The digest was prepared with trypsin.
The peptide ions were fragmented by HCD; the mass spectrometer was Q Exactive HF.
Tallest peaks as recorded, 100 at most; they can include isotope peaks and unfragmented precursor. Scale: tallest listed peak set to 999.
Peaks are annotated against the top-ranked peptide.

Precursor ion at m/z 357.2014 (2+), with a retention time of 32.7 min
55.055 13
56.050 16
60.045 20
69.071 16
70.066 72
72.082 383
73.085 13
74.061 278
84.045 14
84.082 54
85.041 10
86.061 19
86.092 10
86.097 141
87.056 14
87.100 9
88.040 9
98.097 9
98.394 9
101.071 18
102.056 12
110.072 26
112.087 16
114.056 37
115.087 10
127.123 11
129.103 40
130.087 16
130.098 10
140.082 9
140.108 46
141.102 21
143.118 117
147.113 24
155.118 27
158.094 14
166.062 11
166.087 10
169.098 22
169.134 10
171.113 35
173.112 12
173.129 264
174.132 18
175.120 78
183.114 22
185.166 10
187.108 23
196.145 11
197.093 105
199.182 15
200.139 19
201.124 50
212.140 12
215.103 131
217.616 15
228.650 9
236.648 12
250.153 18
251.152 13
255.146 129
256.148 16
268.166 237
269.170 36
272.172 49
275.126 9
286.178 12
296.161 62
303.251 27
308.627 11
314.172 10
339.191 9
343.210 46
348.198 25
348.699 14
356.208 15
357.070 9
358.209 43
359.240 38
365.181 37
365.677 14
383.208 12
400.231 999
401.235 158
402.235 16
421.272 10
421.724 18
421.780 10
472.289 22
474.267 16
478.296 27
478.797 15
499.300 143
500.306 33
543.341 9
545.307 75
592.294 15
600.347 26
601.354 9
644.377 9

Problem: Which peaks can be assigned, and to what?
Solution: 175.120 = y1 | 272.172 = y2 | 343.210 = y3 | 400.231 = y4 | 499.300 = y5 | 250.153 = y5²⁺ | 600.347 = y6 | 114.056 = b1 | 215.103 = b2 | 314.172 = b3 | 158.094 = y1-NH3 | 255.146 = y2-NH3 | 383.208 = y4-NH3 | 197.093 = b2-H2O | 296.161 = b3-H2O | 86.061 = a1 | 187.108 = a2 | 286.178 = a3 | 348.198 = precursor-H2O²⁺ | 141.102 = int(AP-CO) | 169.098 = int(AP) | 173.129 = int(TV-CO) | 183.114 = int(TV-H2O) | 201.124 = int(TV) | 70.066 = immonium P | 72.082 = immonium V | 74.061 = immonium T | 112.087 = immonium R-NH3 | 73.085 = immonium V M+1 | 174.132 = int(TV-CO) M+1 | 256.148 = y2-NH3 M+1 | 348.699 = precursor-H2O²⁺ M+1 | 401.235 = y4 M+1 | 402.235 = y4 M+2 | 500.306 = y5 M+1 | 601.354 = y6 M+1

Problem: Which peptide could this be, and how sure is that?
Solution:
1. (+42.01)-ATVGAPR - near certain

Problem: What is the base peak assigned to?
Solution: The ion observed at m/z 400.231 is y4. It represents the last 4 residues (GAPR), charge 1+.